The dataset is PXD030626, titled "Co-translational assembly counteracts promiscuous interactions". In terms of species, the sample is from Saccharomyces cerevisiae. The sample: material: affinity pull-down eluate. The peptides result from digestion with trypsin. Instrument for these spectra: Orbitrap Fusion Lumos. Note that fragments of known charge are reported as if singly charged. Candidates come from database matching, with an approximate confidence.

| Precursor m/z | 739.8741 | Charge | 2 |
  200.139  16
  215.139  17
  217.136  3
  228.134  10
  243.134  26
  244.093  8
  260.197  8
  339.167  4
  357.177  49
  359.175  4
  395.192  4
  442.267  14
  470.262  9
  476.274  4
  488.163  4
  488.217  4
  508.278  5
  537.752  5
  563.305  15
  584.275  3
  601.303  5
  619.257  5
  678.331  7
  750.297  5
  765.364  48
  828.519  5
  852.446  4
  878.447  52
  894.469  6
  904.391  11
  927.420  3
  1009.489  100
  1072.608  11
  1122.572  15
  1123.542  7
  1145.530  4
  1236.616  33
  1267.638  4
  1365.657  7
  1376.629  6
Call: IENIMISDSSEIK [99%]
Modifications: none
Cleavages seen: 10 of 12
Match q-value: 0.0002
Order not shown by the fragments: S10-E11, I12-K13
Peak annotations: [(1009.489, "y9"), (878.447, "y8"), (357.177, "b3"), (765.364, "y7"), (1236.616, "y11"), (243.134, "b2"), (215.139, "a2"), (200.139, "internal-NI-CO"), (1122.572, "y10"), (563.305, "y5"), (442.267, "a4"), (228.134, "internal-NI"), (470.262, "b4"), (244.093, "internal-EN"), (260.197, "y2"), (678.331, "y6"), (1365.657, "y12"), (601.303, "b5"), (476.274, "y4"), (339.167, "b3-H2O"), (359.175, "internal-NIM"), (488.217, "internal-ENIM"), (584.275, "b5-NH3")]